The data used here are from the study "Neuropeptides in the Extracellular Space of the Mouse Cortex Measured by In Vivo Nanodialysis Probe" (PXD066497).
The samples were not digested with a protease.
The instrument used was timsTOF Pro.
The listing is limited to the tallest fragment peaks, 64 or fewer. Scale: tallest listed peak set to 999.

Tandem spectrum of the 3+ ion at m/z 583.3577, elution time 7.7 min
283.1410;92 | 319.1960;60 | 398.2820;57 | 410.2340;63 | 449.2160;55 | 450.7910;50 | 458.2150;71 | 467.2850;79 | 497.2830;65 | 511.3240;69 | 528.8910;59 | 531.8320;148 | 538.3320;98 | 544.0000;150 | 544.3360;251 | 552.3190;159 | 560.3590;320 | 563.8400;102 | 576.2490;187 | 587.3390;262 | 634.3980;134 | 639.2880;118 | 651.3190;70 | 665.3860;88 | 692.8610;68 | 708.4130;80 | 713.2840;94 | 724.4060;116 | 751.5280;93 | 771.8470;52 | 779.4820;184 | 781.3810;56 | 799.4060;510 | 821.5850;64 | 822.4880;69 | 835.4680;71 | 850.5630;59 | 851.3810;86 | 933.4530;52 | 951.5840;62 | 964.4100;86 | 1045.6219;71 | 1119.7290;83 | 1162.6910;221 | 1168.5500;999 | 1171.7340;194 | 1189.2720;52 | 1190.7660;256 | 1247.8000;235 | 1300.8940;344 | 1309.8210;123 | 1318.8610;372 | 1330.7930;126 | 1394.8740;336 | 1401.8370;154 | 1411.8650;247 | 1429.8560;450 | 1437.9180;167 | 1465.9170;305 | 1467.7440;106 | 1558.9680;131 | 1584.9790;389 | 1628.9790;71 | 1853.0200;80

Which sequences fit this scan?
YFKLRPKKTPAVKAT (very high)

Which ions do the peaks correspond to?
a2+ at 283.14, y3+ at 319.20, int(KLR) at 398.28, b7++ at 467.29, b4+ at 552.32, b5+ at 708.41, b13++ at 779.48, b9+ at 1162.69, y12+ at 1309.82, b11+ at 1330.79, b12-H2O+ at 1411.87, b12+ at 1429.86, y13+ at 1437.92, y14+ at 1584.98, b14+ at 1628.98